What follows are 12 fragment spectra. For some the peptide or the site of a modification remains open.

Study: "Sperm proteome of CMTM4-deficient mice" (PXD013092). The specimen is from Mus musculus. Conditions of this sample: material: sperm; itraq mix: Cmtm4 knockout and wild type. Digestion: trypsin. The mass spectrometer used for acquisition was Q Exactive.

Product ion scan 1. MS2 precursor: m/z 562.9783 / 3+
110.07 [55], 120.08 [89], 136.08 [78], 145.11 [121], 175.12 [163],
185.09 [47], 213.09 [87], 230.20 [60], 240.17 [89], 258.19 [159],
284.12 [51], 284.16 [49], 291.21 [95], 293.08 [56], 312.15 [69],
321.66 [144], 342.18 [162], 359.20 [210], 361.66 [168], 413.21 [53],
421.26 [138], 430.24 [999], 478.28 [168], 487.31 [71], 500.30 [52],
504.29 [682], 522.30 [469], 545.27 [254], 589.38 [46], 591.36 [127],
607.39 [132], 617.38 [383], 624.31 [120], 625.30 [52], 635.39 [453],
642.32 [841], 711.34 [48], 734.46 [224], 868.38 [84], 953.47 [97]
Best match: [iTRAQ4plex]-LYTLVLT[Dehydrated]DPDAPSR
Confidence: 45%
Other possibilities: [iTRAQ4plex]-LYTLVLTD[Dehydrated]PDAPSR (40%)
Fragment annotation for the leading candidate: {"136.08": "Imm-Y", "145.11": "intact tag", "175.12": "y(1)", "185.09": "int PS", "213.09": "int DP", "230.20": "a(1)", "258.19": "b(1)", "284.12": "int PDA", "312.15": "int LT[Dehydrated]D", "321.66": "y(6)²⁺", "342.18": "y(3)-NH3", "359.20": "y(3)", "413.21": "y(4)-NH3", "421.26": "b(2)", "430.24": "y(4)", "504.29": "b(3)-H2O", "522.30": "b(3)", "545.27": "y(5)", "607.39": "a(4)", "617.38": "b(4)-H2O", "624.31": "y(6)-H2O", "635.39": "b(4)", "642.32": "y(6)", "734.46": "b(5)", "953.47": "y(9)"}

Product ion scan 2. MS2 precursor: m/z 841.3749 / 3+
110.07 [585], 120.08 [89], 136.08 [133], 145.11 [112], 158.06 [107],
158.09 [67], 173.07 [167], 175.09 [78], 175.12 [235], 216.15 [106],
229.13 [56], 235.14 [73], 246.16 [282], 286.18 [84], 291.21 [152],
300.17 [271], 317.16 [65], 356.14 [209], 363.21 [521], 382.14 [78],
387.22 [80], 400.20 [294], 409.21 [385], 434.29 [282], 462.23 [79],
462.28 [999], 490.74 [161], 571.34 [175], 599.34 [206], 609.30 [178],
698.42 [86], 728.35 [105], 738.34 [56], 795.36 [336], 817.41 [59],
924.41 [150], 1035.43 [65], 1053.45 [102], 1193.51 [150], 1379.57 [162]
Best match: [iTRAQ4plex]-AFVHW[Dioxidation]YVGEGM[Oxidation]EEGEFSEAR
Confidence: 90%
Fragment annotation: {"110.07": "Imm-H", "120.08": "Imm-F", "136.08": "Imm-Y", "145.11": "intact tag", "158.09": "y(1)-NH3", "175.12": "y(1)", "216.15": "b(1)", "229.13": "y(2)-NH3", "246.16": "y(2)", "300.17": "b(4)²⁺", "356.14": "int HW[Dioxidation]", "363.21": "b(2)", "382.14": "int W[Dioxidation]Y", "400.20": "b(5)-H2O²⁺", "409.21": "b(5)²⁺", "434.29": "a(3)", "462.23": "y(4)", "462.28": "b(3)", "490.74": "b(6)²⁺", "571.34": "a(4)", "599.34": "b(4)", "609.30": "y(5)", "738.34": "y(6)", "795.36": "y(7)", "817.41": "b(5)", "924.41": "y(8)", "1035.43": "y(9)-H2O", "1053.45": "y(9)", "1193.51": "y(11)-CH4SO", "1379.57": "y(13)-CH4SO"}

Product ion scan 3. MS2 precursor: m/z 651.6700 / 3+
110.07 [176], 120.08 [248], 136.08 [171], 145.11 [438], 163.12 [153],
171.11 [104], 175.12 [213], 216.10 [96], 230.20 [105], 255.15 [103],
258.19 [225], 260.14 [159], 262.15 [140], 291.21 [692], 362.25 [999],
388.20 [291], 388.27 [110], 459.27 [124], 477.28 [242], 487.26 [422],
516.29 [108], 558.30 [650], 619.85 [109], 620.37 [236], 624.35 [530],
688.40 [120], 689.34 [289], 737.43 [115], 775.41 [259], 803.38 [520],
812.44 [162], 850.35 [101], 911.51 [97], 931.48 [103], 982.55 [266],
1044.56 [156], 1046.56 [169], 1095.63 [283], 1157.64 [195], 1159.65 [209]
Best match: [iTRAQ4plex]-N[Deamidated]QVAMNPTNTIFDAK[iTRAQ4plex]
Confidence: 99%
Fragment annotation: {"120.08": "Imm-F", "145.11": "intact tag", "171.11": "int VA", "216.10": "int TN", "260.14": "b(1)", "291.21": "y(1)", "362.25": "y(2)", "388.20": "b(2)", "459.27": "a(3)", "477.28": "y(3)", "487.26": "b(3)", "558.30": "b(4)", "624.35": "y(4)", "689.34": "b(5)", "737.43": "y(5)", "803.38": "b(6)"}

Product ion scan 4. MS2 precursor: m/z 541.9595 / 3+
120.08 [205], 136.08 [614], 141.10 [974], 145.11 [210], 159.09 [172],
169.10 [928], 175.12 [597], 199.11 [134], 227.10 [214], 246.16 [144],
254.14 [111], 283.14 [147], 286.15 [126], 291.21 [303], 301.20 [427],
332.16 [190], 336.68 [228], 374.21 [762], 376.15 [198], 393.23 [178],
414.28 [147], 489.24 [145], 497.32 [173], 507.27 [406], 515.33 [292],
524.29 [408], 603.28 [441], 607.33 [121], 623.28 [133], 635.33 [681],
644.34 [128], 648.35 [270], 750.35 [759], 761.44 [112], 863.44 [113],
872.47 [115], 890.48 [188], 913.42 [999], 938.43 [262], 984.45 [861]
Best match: [iTRAQ4plex]-TFNQVEIK[iTRAQ4plex]PEM
Confidence: 99%
Fragment annotation: {"120.08": "Imm-F", "145.11": "intact tag", "246.16": "b(1)", "376.15": "y(3)", "393.23": "b(2)", "497.32": "int EIK[iTRAQ4plex]-H2O", "507.27": "b(3)", "515.33": "int EIK[iTRAQ4plex]", "607.33": "a(4)", "635.33": "b(4)", "648.35": "y(4)", "761.44": "y(5)", "863.44": "b(6)", "872.47": "y(6)-H2O", "890.48": "y(6)"}

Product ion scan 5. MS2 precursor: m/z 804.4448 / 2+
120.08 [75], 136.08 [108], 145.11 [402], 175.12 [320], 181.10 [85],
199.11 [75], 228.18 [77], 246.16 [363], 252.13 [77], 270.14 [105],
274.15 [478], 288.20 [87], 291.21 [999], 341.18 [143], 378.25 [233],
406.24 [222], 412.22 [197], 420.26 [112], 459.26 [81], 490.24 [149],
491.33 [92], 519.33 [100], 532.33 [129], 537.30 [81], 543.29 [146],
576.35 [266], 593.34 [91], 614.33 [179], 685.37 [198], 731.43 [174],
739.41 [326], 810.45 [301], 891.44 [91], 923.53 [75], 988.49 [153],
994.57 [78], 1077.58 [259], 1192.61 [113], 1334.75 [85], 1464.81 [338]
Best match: [iTRAQ4plex]-EPTAAALAYGLDK[iTRAQ4plex]
Confidence: 50%
Other possibilities: [iTRAQ4plex]-EPTAAAIAYGLDK[iTRAQ4plex] (50%)
Fragment annotation for the leading candidate: {"136.08": "Imm-Y", "145.11": "intact tag", "181.10": "int PT-H2O", "199.11": "int PT", "246.16": "a(1)", "252.13": "int PTA-H2O", "270.14": "int PTA", "274.15": "b(1)", "291.21": "y(1)", "341.18": "int PTAA", "406.24": "y(2)", "412.22": "int PTAAA", "519.33": "y(3)", "543.29": "b(4)", "576.35": "y(4)", "614.33": "b(5)", "685.37": "b(6)", "739.41": "y(5)", "810.45": "y(6)", "923.53": "y(7)", "994.57": "y(8)", "1334.75": "y(12)"}

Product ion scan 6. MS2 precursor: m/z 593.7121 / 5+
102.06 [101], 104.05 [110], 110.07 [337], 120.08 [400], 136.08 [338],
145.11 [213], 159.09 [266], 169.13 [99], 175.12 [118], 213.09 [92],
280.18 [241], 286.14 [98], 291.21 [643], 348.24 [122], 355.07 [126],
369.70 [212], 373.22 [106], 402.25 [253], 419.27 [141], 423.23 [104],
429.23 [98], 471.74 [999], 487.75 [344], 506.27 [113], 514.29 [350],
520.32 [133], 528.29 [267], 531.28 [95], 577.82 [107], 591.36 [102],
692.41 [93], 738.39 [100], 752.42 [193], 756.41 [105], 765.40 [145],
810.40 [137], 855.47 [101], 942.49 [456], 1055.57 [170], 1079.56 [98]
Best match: [iTRAQ4plex]-VIHEN[Deamidated]FGIVEGLMTTVHSYTATQK[iTRAQ4plex]
Confidence: 85%
Fragment annotation: {"102.06": "Imm-E", "104.05": "Imm-M", "110.07": "Imm-H", "120.08": "Imm-F", "136.08": "Imm-Y", "145.11": "intact tag", "286.14": "int VEG", "291.21": "y(1)", "369.70": "b(5)²⁺", "402.25": "y(2)-NH3", "419.27": "y(2)", "471.74": "b(7)²⁺", "520.32": "y(3)", "528.29": "b(8)²⁺", "531.28": "y(8)-H2O²⁺", "577.82": "b(9)²⁺", "591.36": "y(4)", "692.41": "y(5)", "738.39": "b(5)", "855.47": "y(6)", "942.49": "b(7)", "1055.57": "b(8)", "1079.56": "y(8)"}

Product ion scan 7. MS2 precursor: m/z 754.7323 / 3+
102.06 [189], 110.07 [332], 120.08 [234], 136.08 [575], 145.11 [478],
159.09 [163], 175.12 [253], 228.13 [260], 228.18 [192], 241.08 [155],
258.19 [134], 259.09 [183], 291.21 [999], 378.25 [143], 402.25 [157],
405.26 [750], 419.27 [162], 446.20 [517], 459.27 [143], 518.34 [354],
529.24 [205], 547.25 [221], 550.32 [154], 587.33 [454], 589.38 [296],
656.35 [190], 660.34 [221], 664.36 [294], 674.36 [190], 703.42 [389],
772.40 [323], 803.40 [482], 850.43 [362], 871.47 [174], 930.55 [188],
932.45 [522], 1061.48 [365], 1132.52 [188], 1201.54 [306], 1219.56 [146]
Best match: [iTRAQ4plex]-LSGGQSEEEASINLNAINK[iTRAQ4plex]
Confidence: 99%
Fragment annotation: {"102.06": "Imm-E", "145.11": "intact tag", "228.13": "int IN", "241.08": "int EE-H2O", "258.19": "b(1)", "259.09": "int EE", "291.21": "y(1)", "402.25": "b(3)", "405.26": "y(2)", "459.27": "b(4)", "518.34": "y(3)", "587.33": "b(5)", "589.38": "y(4)", "656.35": "b(6)-H2O", "674.36": "b(6)", "703.42": "y(5)", "803.40": "b(7)", "930.55": "y(7)", "932.45": "b(8)", "1061.48": "b(9)", "1132.52": "b(10)", "1201.54": "b(11)-H2O", "1219.56": "b(11)"}

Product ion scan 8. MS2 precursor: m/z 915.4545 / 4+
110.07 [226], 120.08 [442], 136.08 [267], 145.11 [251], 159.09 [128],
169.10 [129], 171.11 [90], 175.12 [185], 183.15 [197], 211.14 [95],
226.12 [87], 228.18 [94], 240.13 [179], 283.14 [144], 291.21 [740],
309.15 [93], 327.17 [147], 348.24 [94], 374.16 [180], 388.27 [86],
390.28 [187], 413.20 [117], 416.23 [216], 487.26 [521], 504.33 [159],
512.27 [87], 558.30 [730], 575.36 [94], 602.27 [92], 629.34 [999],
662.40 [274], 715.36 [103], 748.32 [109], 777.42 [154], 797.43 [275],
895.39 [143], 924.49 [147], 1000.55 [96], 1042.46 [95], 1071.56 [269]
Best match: [iTRAQ4plex]-AEAAAAPAPAAGP[Oxidation]GQMSFTFASPTQVFFDSANVK[iTRAQ4plex]
Confidence: 60%
Other possibilities: [iTRAQ4plex]-AEAAAAPAPAAGPGQM[Oxidation]SFTFASPTQVFFDSANVK[iTRAQ4plex] (20%)
Fragment annotation for the leading candidate: {"120.08": "Imm-F", "145.11": "intact tag", "169.10": "int AP", "240.13": "int AAP", "291.21": "y(1)", "309.15": "int PTQ-H2O", "327.17": "int PTQ", "390.28": "y(2)", "416.23": "b(3)", "487.26": "b(4)", "504.33": "y(3)", "558.30": "b(5)", "575.36": "y(4)", "629.34": "b(6)", "662.40": "y(5)", "777.42": "y(6)", "797.43": "b(8)", "924.49": "y(7)", "1071.56": "y(8)"}

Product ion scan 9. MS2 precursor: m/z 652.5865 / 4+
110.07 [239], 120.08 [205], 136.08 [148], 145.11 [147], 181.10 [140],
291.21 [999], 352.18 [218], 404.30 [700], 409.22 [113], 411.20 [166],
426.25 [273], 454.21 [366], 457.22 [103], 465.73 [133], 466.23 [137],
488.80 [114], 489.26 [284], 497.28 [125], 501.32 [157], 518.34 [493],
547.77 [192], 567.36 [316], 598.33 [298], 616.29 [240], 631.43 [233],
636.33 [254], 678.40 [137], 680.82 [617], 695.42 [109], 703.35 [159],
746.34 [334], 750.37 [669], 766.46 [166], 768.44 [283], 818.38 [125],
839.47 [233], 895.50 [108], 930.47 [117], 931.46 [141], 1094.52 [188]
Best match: [iTRAQ4plex]-TREGN[Deamidated]DLYHEMIESGVINLK[iTRAQ4plex]
Confidence: 95%
Fragment annotation: {"110.07": "Imm-H", "136.08": "Imm-Y", "145.11": "intact tag", "291.21": "y(1)", "352.18": "b(5)²⁺", "404.30": "y(2)", "411.20": "b(9)³⁺", "454.21": "b(10)³⁺", "466.23": "b(7)²⁺", "501.32": "y(3)-NH3", "518.34": "y(3)", "547.77": "b(8)²⁺", "616.29": "b(9)²⁺", "631.43": "y(4)", "680.82": "b(10)²⁺", "703.35": "b(5)", "746.34": "b(11)²⁺", "818.38": "b(6)", "931.46": "b(7)", "1094.52": "b(8)"}

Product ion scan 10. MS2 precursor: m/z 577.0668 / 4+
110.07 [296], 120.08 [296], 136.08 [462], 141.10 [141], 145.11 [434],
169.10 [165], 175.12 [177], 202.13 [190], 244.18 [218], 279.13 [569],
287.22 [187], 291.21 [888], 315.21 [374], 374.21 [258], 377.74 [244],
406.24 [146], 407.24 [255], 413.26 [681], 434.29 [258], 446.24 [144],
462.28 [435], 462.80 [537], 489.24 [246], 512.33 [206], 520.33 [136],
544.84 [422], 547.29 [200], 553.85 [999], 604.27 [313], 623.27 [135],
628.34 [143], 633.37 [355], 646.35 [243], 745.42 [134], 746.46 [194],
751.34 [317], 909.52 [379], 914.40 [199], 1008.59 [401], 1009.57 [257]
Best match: [iTRAQ4plex]-K[iTRAQ4plex]VTHAVVTVPAYFN[Deamidated]DAQR
Confidence: 98%
Fragment annotation: {"110.07": "Imm-H", "120.08": "Imm-F", "136.08": "Imm-Y", "141.10": "int PA-CO", "145.11": "intact tag", "169.10": "int PA", "175.12": "y(1)", "374.21": "y(3)", "377.74": "b(4)²⁺", "407.24": "int HAVV", "413.26": "b(5)²⁺", "462.80": "b(6)²⁺", "489.24": "y(4)", "512.33": "b(7)²⁺", "553.85": "b(8)-H2O²⁺", "604.27": "y(5)", "751.34": "y(6)", "914.40": "y(7)"}

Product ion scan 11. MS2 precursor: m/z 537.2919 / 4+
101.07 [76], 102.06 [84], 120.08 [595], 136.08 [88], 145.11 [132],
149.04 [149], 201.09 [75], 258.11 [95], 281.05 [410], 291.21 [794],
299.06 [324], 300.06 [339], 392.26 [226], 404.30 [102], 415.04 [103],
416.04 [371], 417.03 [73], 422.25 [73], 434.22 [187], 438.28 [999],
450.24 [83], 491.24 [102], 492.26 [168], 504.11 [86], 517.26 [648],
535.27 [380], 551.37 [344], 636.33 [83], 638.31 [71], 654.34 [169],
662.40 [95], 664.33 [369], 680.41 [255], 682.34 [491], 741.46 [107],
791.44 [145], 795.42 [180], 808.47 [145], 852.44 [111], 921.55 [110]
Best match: [iTRAQ4plex]-MASTFIGNSTAIQELFK[iTRAQ4plex]
Confidence: 50%
Other possibilities: [iTRAQ4plex]-MSATFIGNSTAIQELFK[iTRAQ4plex] (35%)
Fragment annotation for the leading candidate: {"101.07": "Imm-Q", "102.06": "Imm-E", "120.08": "Imm-F", "145.11": "intact tag", "258.11": "int QE", "291.21": "y(1)", "434.22": "b(3)", "438.28": "y(2)", "517.26": "b(4)-H2O", "535.27": "b(4)", "551.37": "y(3)", "654.34": "a(5)", "662.40": "y(4)-H2O", "664.33": "b(5)-H2O", "680.41": "y(4)", "682.34": "b(5)", "791.44": "y(5)-NH3", "795.42": "b(6)", "808.47": "y(5)", "852.44": "b(7)", "921.55": "y(6)"}

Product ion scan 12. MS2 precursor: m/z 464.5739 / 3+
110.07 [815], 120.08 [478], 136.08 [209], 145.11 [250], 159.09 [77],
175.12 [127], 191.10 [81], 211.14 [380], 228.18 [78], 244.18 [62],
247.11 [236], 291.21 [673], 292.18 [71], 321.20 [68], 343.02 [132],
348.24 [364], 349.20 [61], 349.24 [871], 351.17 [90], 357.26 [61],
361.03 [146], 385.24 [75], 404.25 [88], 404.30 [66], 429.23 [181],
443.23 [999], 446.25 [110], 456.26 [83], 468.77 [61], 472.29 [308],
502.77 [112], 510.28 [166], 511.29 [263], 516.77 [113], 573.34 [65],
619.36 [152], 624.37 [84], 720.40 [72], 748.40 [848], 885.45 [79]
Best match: [iTRAQ4plex]-VLDFEHFLPM
Confidence: 99%
Fragment annotation: {"110.07": "Imm-H", "120.08": "Imm-F", "145.11": "intact tag", "211.14": "int LP", "244.18": "b(1)", "247.11": "y(2)", "357.26": "b(2)", "443.23": "b(6)²⁺", "472.29": "b(3)", "516.77": "b(7)²⁺", "619.36": "b(4)", "720.40": "a(5)", "748.40": "b(5)", "885.45": "b(6)"}